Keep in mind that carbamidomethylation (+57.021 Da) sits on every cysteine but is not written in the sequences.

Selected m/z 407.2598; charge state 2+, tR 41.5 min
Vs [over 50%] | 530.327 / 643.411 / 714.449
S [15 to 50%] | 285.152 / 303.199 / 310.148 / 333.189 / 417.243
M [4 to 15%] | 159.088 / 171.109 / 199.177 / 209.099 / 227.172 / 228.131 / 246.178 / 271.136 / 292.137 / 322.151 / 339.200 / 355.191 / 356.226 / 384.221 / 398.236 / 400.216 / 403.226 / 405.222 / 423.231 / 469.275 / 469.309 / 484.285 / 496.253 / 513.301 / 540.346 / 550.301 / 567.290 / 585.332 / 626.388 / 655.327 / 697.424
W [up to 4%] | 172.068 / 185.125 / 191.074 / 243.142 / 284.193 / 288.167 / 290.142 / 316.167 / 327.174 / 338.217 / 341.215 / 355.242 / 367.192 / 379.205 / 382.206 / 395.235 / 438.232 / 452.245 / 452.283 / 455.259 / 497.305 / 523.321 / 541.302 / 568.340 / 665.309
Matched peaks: y2 +VK 246.18, y3 +G 303.20, y4 +N 417.24, y5 +L 530.33, y6 +I 643.41, y7 +A 714.45, b2 +VA 171.11, b3 +I 284.19, b6 +LNG 568.34, y4-NH3 400.22, y5-NH3 513.30, y6-NH3 626.39, y7-NH3 697.42, a6 540.35, IL-CO internal 199.18, IL internal 227.17, LN internal 228.13, NGV internal 271.14, LNG internal 285.15, ILN internal 341.22, LNGV internal 384.22, ILNG internal 398.24
Interpretation: VAILNGVK
Chance of being right: 99%
Molecular formula: C37H68N10O10 | Monoisotopic mass: 812.5120 Da | Error: -8.5 ppm | Bonds covered: 6 of 7 | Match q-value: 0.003 | Protein: Major capsid protein (gp32, A9J7B7) | Position in protein: 233-240 | Precursor neutral mass: 812.505 Da | Order not fixed by the main ion series: V7-K8

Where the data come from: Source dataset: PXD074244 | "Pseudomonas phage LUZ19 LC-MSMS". The origin of the sample is Pseudomonas phage LUZ19. enzyme=trypsin. Source instrument: impact II.